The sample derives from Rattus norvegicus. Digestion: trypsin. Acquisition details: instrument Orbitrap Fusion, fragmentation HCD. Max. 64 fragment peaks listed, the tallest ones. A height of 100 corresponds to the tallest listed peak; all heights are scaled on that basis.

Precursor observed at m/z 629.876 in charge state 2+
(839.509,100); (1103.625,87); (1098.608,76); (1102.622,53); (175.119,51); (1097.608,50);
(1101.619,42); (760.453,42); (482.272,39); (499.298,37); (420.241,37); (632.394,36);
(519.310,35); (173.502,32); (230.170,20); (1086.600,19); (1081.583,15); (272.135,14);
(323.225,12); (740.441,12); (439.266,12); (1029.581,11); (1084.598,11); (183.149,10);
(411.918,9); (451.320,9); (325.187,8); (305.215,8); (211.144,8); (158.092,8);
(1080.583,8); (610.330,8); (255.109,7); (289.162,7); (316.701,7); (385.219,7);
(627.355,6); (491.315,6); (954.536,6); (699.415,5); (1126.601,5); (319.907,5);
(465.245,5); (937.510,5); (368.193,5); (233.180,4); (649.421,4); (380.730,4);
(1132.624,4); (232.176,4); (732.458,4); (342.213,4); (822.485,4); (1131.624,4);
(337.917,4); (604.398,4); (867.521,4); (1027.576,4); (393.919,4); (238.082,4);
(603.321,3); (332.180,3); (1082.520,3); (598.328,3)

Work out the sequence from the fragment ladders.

The precursor sits at m/z 629.876 with charge 2+, so the neutral mass is 1257.737 Da.

Reading the y ions from the C-terminus, with water plus a proton (19.018) as the start:
y1 175.119: +156.101 = R
y2 289.162: +114.043 = N
y4 499.298: +210.136 = maybe L/I + P; order not shown
y5 627.355: +128.057 = Q
y6 740.441: +113.086 = L/I
y7 839.509: +99.068 = V
What is left from the last y ion to MH+: 419.24 = D with the terminal +304.21

b-ion ladder, read starting at the N-terminus, from a single proton (1.007):
b1 420.241: +419.234 = D with the terminal +304.21
b2 519.310: +99.069 = V
b3 632.394: +113.084 = L/I
b4 760.453: +128.059 = Q

Partial sequence: [TMTpro]-DVLQ<210.136>NR. L = Leu or Ile.

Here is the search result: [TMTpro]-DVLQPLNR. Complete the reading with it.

PL accounts for the 210.136 gap (calc. 210.137).
Its calculated mass is 1257.737 Da, and the precursor gives 1257.737.

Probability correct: 99%
Peak identities:
m/z 839.509: y(7)
m/z 175.119: y(1)
m/z 760.453: b(4)
m/z 482.272: y(4)-NH3
m/z 499.298: y(4)
m/z 420.241: b(1)
m/z 632.394: b(3)
m/z 519.310: b(2)
m/z 272.135: y(2)-NH3
m/z 740.441: y(6)
m/z 183.149: PL-CO internal
m/z 325.187: PLN internal
m/z 305.215: intact tag
m/z 211.144: PL internal
m/z 158.092: y(1)-NH3
m/z 610.330: y(5)-NH3
m/z 289.162: y(2)
m/z 385.219: y(3)-NH3
m/z 627.355: y(5)
m/z 491.315: a(2)
m/z 732.458: a(4)
m/z 822.485: y(7)-NH3
m/z 604.398: a(3)